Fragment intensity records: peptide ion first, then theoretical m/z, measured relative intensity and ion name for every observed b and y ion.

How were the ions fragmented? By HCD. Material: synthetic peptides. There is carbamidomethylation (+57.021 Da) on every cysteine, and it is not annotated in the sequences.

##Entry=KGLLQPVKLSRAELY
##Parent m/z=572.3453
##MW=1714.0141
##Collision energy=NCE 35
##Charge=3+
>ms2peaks
182.081   100 y1
186.124   2 b2
270.679   4 b5++
295.165   4 y2
299.208   2 b3
319.205   1 b6++
412.292   6 b4
426.235   2 y7++
489.329   1 b9++
490.282   5 y8++
539.816   1 y9++
540.350   14 b5
588.343   8 y10++
637.403   1 b6
651.346   1 y5
708.914   1 y12++
736.472   5 b7
738.378   10 y6
765.456   2 y13++
767.477   4 b14++
793.967   14 y14++
851.462   15 y7
979.557   14 y8
1078.625   2 y9
1175.678   9 y10
$$$$

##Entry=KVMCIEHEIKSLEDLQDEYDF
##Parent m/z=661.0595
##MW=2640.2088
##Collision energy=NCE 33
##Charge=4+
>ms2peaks
166.086   100 y1
228.171   3 b2
281.113   44 y2
359.211   2 b3
444.177   1 y3
449.717   4 b7++
514.239   6 b8++
519.242   1 b4
570.781   3 b9++
571.616   7 b14+++
609.311   6 b15+++
632.326   2 b5
634.828   2 b10++
651.997   4 b16+++
678.344   2 b11++
690.340   11 b17+++
733.354   2 b18+++
734.886   3 b12++
761.368   3 b6
799.407   5 b13++
856.921   9 b14++
898.427   2 b7
913.463   9 b15++
977.492   3 b16++
1027.470   4 b8
1035.006   6 b17++
1099.527   3 b18++
1140.554   2 b9
$$$$

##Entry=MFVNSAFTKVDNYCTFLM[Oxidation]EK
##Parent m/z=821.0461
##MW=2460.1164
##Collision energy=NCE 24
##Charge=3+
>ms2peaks
147.113   4 y1
276.155   5 y2
279.116   100 b2
378.185   26 b3
423.191   12 y3
472.714   5 y7++
492.228   8 b4
536.275   10 y4
554.246   2 y8++
579.260   6 b5
650.297   4 b6
677.827   3 b12++
683.343   11 y5
759.358   4 b13++
782.363   9 y12++
784.391   28 y6
797.365   4 b7
832.887   12 y13++
898.413   3 b8
906.421   23 y14++
941.939   28 y15++
944.422   20 y7
985.455   33 y16++
1042.477   65 y17++
1092.011   55 y18++
1107.485   5 y8
1165.545   7 y19++
1221.528   7 y9
1336.555   8 y10
1354.646   3 b12
1435.623   6 y11
$$$$

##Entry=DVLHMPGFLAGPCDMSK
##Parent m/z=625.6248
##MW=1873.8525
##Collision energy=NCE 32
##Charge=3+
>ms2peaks
147.113   16 y1
215.103   5 b2
234.145   10 y2
347.173   2 b6++
365.185   16 y3
369.151   55 y6++
375.684   2 b7++
397.662   36 y7++
433.181   9 y8++
449.218   18 b8++
465.246   52 b4
480.212   18 y4
505.760   8 b9++
596.286   86 b5
640.243   26 y5
698.331   3 b13++
737.296   66 y6
750.360   31 b7
794.317   100 y7
865.354   79 y8
880.420   3 y16++
897.429   92 b8
978.438   8 y9
1010.513   20 b9
1081.550   5 b10
1138.571   3 b11
$$$$

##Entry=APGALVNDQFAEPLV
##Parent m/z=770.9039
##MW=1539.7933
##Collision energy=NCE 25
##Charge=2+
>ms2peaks
118.086   1 y1
231.170   8 y2
297.156   1 b4
328.223   100 y3
410.240   2 b5
457.266   6 y4
509.308   4 b6
623.351   1 b7
738.378   3 b8
866.437   7 b9
1013.505   9 b10
1084.542   7 b11
1213.585   49 b12
1423.722   1 b14
$$$$

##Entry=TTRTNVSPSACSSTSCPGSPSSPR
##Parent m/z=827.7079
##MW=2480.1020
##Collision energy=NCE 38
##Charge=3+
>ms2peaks
175.119   4 y1
272.172   11 y2
359.204   7 y3
392.701   11 y8++
446.236   4 y4
543.289   42 y5
630.321   11 y6
673.363   8 b6
687.342   16 y7
760.395   28 b7
784.395   100 y8
944.425   22 y9
1015.517   14 b10
1031.458   19 y10
1132.505   6 y11
1175.547   3 b11
1306.569   5 y13
$$$$

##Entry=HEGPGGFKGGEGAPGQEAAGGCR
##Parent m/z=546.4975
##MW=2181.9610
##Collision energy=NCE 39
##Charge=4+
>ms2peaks
175.119   18 y1
225.100   6 y4++
260.618   7 y5++
267.109   51 b2
324.130   9 b3
335.150   6 y2
392.171   16 y3
449.193   93 y4
501.725   6 y10++
520.230   92 y5
527.241   7 b11++
535.226   10 b6
555.752   9 b12++
569.262   4 y18+++
591.267   100 y6
591.270   100 b13++
668.307   17 b15++
682.294   25 b7
720.309   35 y7
732.337   10 b16++
810.389   9 b8
848.368   6 y8
905.389   11 y9
1181.533   11 b13
$$$$

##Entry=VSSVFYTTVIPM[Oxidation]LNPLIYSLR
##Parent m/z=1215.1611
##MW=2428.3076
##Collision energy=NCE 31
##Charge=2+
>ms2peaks
175.119   21 y1
187.108   5 b2
274.140   18 b3
373.208   4 b4
375.235   17 y3
520.277   10 b5
538.298   31 y4
651.382   4 y5
683.340   5 b6
861.519   33 y7
975.562   19 y8
1088.646   16 y9
1332.734   100 y11
1445.818   30 y12
1544.887   8 y13
1645.935   10 y14
$$$$

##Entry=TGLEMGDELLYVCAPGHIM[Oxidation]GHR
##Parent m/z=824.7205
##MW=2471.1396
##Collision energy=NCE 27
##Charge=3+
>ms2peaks
159.076   9 b2
175.119   7 y1
272.160   35 b3
401.203   33 b4
460.730   8 y8++
532.244   6 b5
576.263   4 y10++
625.798   15 y11++
707.329   29 y12++
763.871   22 y13++
766.378   6 y6
820.413   21 y14++
884.935   12 y15++
920.452   22 y8
942.448   25 y16++
970.959   100 y17++
1036.479   74 y18++
1101.000   50 y19++
1151.520   21 y10
1157.542   5 y20++
1250.588   14 y11
$$$$

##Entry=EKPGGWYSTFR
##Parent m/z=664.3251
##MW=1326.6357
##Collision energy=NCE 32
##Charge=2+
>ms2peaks
175.119   5 y1
258.145   4 b2
322.187   2 y2
355.198   1 b3
412.219   1 b4
423.235   2 y3
469.241   1 b5
510.267   10 y4
535.756   64 y9++
599.804   7 y10++
655.320   12 b6
673.330   18 y5
859.410   6 y6
916.431   13 y7
973.453   30 y8
1070.505   100 y9
$$$$

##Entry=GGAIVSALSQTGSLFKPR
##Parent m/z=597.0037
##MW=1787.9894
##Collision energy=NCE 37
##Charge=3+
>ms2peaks
115.050   7 b2
175.119   16 y1
186.087   64 b3
272.172   57 y2
299.171   47 b4
400.267   28 y3
517.293   8 y9++
547.335   30 y4
560.809   39 y10++
617.351   20 y11++
652.870   9 y12++
660.419   11 y5
696.386   30 y13++
745.920   17 y14++
747.451   18 y6
804.473   78 y7
905.520   100 y8
1033.579   44 y9
1120.611   94 y10
1233.695   13 y11
$$$$

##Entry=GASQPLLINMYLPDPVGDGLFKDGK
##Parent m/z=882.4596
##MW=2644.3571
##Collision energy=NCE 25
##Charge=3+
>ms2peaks
147.113   9 y1
204.134   16 y2
216.098   29 b3
344.156   35 b4
382.719   9 y7++
554.293   7 b6
566.803   58 y11++
672.843   89 y13++
729.385   18 y14++
764.430   18 y7
780.461   11 b8
810.917   11 y15++
933.459   39 y17++
936.479   17 y9
990.001   41 y18++
1046.543   41 y19++
1132.600   27 y11
1151.611   100 y21++
1215.641   17 y22++
1301.692   14 b12
1344.679   66 y13
$$$$